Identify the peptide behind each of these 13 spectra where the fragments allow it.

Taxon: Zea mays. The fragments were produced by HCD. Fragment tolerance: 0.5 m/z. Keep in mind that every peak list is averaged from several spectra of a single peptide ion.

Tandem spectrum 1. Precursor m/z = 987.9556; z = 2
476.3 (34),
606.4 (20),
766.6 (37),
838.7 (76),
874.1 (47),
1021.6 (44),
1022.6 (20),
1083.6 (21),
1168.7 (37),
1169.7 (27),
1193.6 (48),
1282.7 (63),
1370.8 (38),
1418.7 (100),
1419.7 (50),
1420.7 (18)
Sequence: DLASGIHAQQFSDEEAEK (90%)
Matched intensity: 82%
Marked peaks: y4 476.3 | y13 2+ 766.6 | y15 2+ 838.7 | y16 2+ 874.1 | b10 1021.6 | b10 isotope 1022.6 | b11 1168.7 | b11 isotope 1169.7 | y10-NH3 1193.6 | b13 1370.8 | y12 1418.7 | y12 isotope 1419.7

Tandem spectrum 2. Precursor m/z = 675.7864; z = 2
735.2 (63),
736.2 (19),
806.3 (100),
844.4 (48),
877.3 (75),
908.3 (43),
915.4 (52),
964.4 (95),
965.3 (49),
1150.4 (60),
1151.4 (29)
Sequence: AEDASAAEGEADSK (90%)
Matched intensity: 77%
Marked peaks: y7 735.2 | y7 isotope 736.2 | y8 806.3 | y9 877.3 | y10 964.4 | y10 isotope 965.3 | y12 1150.4 | y12 isotope 1151.4

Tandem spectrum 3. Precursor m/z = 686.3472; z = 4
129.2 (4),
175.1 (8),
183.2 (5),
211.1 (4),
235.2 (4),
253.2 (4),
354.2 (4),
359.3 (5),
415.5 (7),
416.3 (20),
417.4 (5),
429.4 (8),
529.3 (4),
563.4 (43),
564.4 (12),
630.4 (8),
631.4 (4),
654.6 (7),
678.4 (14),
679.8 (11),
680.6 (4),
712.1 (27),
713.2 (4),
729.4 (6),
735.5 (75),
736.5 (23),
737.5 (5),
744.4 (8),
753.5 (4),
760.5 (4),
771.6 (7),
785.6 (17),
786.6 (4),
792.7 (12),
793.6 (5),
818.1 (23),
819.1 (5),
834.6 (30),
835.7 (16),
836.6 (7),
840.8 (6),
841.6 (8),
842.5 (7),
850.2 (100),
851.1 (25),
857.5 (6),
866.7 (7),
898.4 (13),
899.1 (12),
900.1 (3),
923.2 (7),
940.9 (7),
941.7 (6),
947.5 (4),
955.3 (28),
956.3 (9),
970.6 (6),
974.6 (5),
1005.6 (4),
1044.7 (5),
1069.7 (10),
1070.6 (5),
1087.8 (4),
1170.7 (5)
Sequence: DM[+15.9949]RPNNILVTHDFEPLVGDFGLAR (99%)
Matched intensity: 68%
Marked peaks: y1 175.1 | a2 235.2 | y3 359.3 | y4 416.3 | y4 isotope 417.4 | b7 2+ 429.4 | y5 563.4 | y5 isotope 564.4 | b5 630.4 | b5 isotope 631.4 | b11 2+ 654.6 | y6 678.4 | b12 2+ 712.1 | y7 735.5 | y7 isotope 736.5 | b6 744.4 | b13 2+ 785.6 | y8 834.6 | y8 isotope 835.7 | b14 2+ 850.2 | b7 857.5 | b15 2+ 898.4 | y9 947.5 | b16 2+ 955.3 | b8 970.6 | y10 1044.7 | b9 1069.7 | b9 isotope 1070.6 | b10 1170.7

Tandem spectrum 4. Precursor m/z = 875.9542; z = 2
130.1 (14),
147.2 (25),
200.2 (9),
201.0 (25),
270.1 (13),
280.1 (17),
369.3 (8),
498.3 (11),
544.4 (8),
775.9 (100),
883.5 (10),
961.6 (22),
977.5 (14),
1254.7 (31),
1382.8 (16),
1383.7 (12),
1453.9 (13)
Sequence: EAPAEFQQYLVQVTK (90%)
Matched intensity: 85%
Marked peaks: y1-NH3 130.1 | y1 147.2 | b2 201.0 | a3 270.1 | b3-H2O 280.1 | b4 369.3 | b5 498.3 | y9-H2O 2+ 544.4 | y13 2+ 775.9 | b8-H2O 883.5 | y8-NH3 961.6 | y11 1382.8 | y11 isotope 1383.7 | y12 1453.9

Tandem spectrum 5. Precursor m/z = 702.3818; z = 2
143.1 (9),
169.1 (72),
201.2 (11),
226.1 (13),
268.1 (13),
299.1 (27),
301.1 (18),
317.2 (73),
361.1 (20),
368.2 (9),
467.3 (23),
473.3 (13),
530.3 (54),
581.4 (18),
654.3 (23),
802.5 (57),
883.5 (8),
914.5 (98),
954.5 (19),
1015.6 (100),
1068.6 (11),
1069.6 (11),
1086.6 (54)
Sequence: EGMATLSALNVLGK (90%)
Matched intensity: 70%
Marked peaks: b2-H2O 169.1 | y3-H2O 299.1 | b3-NH3 301.1 | y3 317.2 | a4 361.1 | y5 530.3 | y9 914.5 | y10 1015.6 | y11-H2O 1068.6 | y11 1086.6

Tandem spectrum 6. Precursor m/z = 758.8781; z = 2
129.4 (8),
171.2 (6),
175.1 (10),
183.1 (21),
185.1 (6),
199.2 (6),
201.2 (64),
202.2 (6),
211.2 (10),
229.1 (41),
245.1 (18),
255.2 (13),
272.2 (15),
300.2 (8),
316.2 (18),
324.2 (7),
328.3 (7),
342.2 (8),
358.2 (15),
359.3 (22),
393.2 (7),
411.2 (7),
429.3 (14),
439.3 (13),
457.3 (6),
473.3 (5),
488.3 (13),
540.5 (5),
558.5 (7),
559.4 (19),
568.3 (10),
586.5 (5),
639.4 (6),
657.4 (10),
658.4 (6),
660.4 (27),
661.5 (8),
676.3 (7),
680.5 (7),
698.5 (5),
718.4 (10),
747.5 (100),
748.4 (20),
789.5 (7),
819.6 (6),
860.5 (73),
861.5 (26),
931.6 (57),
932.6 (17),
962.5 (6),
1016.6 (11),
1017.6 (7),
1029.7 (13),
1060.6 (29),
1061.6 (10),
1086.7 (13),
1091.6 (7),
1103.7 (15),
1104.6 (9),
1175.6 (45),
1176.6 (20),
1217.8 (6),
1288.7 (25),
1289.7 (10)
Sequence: EVLDEALSTAESPR (99%)
Matched intensity: 74%
Marked peaks: y1 175.1 | a2 201.2 | b2-H2O 211.2 | b2 229.1 | y2-NH3 255.2 | y2 272.2 | b3-H2O 324.2 | y3 359.3 | a4 429.3 | b4-H2O 439.3 | b4 457.3 | y4 488.3 | a5 558.5 | y5 559.4 | b5-H2O 568.3 | b5 586.5 | b6-H2O 639.4 | b6 657.4 | y6 660.4 | y6 isotope 661.5 | y7 747.5 | y7 isotope 748.4 | y8 860.5 | y8 isotope 861.5 | y9 931.6 | y9 isotope 932.6 | b10 1029.7 | y10 1060.6 | y10 isotope 1061.6 | y11 1175.6 | y11 isotope 1176.6 | a12 1217.8 | y12 1288.7 | y12 isotope 1289.7

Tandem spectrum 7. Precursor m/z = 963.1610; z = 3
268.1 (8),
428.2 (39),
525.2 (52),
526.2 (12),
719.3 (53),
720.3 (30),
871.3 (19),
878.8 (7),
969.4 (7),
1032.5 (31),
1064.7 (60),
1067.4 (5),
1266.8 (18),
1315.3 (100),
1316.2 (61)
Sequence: EKPSTDTPTSSLLQNQKPSQ[+0.9840]PPPPPSK (60%); alternatively EKPSTDTPTSSLLQN[+0.9840]QKPSQPPPPPSK (10%); alternatively EKPSTDTPTSSLLQNQ[+0.9840]KPSQPPPPPSK (5%); alternatively EKPSTDTPTSSLLQ[+0.9840]NQKPSQPPPPPSK (5%)
Marked peaks for the first candidate: y4 428.2 | y5 525.2 | y7 719.3 | y7 isotope 720.3 | y16 2+ 878.8 | y10 1032.5 | y20 2+ 1064.7 | y24 2+ 1266.8 | y25 2+ 1315.3

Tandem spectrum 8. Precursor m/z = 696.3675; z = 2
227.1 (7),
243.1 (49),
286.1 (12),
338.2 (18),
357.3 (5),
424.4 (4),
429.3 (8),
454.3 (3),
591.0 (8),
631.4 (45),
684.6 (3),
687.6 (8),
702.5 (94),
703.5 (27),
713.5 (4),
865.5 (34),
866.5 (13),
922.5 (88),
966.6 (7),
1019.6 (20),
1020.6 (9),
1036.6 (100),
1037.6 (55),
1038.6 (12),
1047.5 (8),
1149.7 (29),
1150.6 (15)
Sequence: ELLNGYANAVATR (99%)
Matched intensity: 90%
Marked peaks: b2 243.1 | b3-H2O 338.2 | y8-H2O 2+ 424.4 | y4-NH3 429.3 | y6 631.4 | y7-H2O 684.6 | precursor-H2O 2+ 687.6 | y7 702.5 | y7 isotope 703.5 | y8 865.5 | y8 isotope 866.5 | y9 922.5 | y10-NH3 1019.6 | y10-NH3 isotope 1020.6 | y10 1036.6 | y10 isotope 1037.6 | y11 1149.7 | y11 isotope 1150.6

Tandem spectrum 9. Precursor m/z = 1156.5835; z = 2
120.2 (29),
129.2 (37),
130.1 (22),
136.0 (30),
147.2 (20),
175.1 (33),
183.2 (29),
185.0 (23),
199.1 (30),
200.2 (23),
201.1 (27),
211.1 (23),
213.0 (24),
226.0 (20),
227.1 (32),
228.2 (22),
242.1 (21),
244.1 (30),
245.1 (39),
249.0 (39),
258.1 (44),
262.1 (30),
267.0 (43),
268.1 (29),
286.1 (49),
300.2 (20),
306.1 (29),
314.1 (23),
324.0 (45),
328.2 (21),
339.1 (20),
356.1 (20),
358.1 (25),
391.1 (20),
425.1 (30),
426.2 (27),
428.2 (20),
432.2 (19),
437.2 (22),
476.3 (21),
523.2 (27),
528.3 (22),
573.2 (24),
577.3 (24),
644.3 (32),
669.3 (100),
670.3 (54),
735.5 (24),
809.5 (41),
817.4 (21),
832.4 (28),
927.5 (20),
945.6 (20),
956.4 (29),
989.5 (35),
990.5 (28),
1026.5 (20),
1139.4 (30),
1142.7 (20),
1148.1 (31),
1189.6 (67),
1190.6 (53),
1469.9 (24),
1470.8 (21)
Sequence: EHGIGTFDVVVVNLYPFYDK (99%)
Matched intensity: 37%
Marked peaks: F immonium 120.2 | Y immonium 136.0 | y1 147.2 | y2-H2O 244.1 | y2-NH3 245.1 | b2-H2O 249.0 | y2 262.1 | b2 267.0 | b3-H2O 306.1 | b3 324.0 | y3 425.1 | b4 437.2 | b5-H2O 476.3 | b10 2+ 528.3 | b6-H2O 577.3 | y5 669.3 | y5 isotope 670.3 | y6 832.4 | y7-H2O 927.5 | y7 945.6 | b9 956.4

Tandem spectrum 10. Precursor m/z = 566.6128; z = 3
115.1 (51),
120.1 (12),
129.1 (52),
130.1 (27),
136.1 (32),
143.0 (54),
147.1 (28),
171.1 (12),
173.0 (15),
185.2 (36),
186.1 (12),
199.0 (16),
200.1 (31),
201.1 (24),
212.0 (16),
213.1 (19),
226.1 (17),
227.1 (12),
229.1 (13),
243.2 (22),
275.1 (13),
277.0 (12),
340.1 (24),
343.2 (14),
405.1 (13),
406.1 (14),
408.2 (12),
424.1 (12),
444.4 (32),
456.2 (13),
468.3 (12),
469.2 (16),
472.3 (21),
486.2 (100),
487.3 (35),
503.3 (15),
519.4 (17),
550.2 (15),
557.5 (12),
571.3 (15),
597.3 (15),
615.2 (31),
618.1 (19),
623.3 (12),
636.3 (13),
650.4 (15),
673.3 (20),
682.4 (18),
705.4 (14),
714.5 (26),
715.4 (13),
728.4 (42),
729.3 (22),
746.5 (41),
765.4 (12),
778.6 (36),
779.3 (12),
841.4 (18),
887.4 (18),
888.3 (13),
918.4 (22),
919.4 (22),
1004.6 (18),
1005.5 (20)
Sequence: AAGAEM[+15.9949]M[+15.9949]YLLEPNKK (99%)
Matched intensity: 45%
Marked peaks: a2 115.1 | y1-H2O 129.1 | Y immonium 136.1 | b2 143.0 | y1 147.1 | b3 200.1 | y2 275.1 | y4-NH3 469.2 | y4 486.2 | y4 isotope 487.3 | y8 2+ 503.3 | y5-H2O 597.3 | y5 615.2 | y11 2+ 714.5 | y6 728.4 | y6 isotope 729.3 | y13 2+ 778.6 | y7 841.4 | y8 1004.6

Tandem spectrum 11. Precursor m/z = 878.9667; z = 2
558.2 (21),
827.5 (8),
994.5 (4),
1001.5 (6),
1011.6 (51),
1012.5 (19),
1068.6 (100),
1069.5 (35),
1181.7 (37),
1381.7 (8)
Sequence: EVM[+15.9949]EALGPSGVLINVGR (90%)
Matched intensity: 98%
Marked peaks: b5-H2O or y5 558.2 | y8 827.5 | y10-NH3 994.5 | y10 1011.6 | y10 isotope 1012.5 | y11 1068.6 | y11 isotope 1069.5 | y12 1181.7 | y14 1381.7

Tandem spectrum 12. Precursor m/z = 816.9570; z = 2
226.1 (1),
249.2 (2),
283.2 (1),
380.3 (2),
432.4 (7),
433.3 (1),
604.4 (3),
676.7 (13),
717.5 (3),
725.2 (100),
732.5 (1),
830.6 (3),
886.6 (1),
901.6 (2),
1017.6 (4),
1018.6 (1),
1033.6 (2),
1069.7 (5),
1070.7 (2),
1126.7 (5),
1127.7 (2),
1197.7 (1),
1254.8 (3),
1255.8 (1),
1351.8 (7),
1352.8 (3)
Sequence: ALPPGAGPAALIGDVSAR (99%)
Matched intensity: 91%
Marked peaks: y4 432.4 | y4 isotope 433.3 | y6 604.4 | y15 2+ 676.7 | y7 717.5 | y16 2+ 725.2 | b9 732.5 | y8 830.6 | y9 901.6 | y11 1069.7 | y11 isotope 1070.7 | y12 1126.7 | y12 isotope 1127.7 | y14 1254.8 | y14 isotope 1255.8 | y15 1351.8 | y15 isotope 1352.8

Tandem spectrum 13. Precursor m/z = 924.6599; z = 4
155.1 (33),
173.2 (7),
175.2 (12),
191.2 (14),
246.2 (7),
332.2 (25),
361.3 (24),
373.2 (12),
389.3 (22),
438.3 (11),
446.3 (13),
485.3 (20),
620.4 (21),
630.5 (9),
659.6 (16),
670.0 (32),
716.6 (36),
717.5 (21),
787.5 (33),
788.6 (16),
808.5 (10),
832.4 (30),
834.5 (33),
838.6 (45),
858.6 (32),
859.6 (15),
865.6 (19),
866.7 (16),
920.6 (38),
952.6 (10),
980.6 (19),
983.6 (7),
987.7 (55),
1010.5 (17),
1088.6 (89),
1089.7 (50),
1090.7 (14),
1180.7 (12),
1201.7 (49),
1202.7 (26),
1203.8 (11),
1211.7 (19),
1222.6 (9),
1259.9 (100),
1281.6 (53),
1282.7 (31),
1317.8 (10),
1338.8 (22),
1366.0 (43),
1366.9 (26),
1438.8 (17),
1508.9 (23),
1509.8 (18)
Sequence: C[+57.0215]GEPGAYAC[+57.0215]PDPSNHWSWDGIHLTEAAYGHIAR (90%)
Matched intensity: 55%
Marked peaks: y1 175.2 | y2 246.2 | y12 2+ 670.0 | y6 716.6 | y6 isotope 717.5 | y7 787.5 | y7 isotope 788.6 | b22 3+ 832.4 | y8 858.6 | y8 isotope 859.6 | precursor-H2O 4+ 920.6 | y9 987.7 | y10 1088.6 | y10 isotope 1089.7 | y11 1201.7 | y11 isotope 1202.7 | y22 2+ 1259.9 | y12 1338.8 | y24 2+ 1366.0 | y14 1508.9 | y14 isotope 1509.8